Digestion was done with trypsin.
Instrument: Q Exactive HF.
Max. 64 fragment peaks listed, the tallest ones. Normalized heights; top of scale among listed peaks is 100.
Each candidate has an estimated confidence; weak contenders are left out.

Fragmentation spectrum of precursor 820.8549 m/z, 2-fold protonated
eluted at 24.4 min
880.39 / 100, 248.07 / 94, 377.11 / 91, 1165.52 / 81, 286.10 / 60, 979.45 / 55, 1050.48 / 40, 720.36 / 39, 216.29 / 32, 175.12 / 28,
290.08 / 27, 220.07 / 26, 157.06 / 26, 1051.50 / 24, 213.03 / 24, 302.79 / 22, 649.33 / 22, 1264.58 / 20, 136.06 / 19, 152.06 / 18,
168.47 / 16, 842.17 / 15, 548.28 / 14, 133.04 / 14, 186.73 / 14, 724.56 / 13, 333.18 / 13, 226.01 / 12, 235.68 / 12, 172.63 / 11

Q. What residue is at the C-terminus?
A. Arginine, written R.

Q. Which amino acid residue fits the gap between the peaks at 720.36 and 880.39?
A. The gap comes to 160.03. The residue that fits is cysteine (C) with carbamidomethylation, residue mass 160.03.

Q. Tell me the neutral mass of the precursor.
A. 1639.695 Da, from (m/z − 1.00728) × 2.

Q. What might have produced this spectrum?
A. SC(cam)EVDAVC(cam)ATQSGTR (secure)

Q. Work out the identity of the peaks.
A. 175.12 is y1 | 333.18 is y3 | 548.28 is y5 | 649.33 is y6 | 720.36 is y7 | 880.39 is y8 | 979.45 is y9 | 1050.48 is y10 | 1165.52 is y11 | 1264.58 is y12 | 248.07 is b2 | 377.11 is b3 | 220.07 is a2 | 290.08 is internal C(cam)E | 133.04 is immonium C(cam)

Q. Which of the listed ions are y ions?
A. y1, y3, y5, y6, y7, y8, y9, y10, y11 and y12.

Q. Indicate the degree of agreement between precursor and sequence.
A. Theoretical m/z 820.8538; mass error +1.4 ppm.

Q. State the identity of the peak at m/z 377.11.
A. m/z: 377.11 | Ion: b3 | Description: the first 3 residues (SCE), charge 1+

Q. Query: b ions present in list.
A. b2 and b3.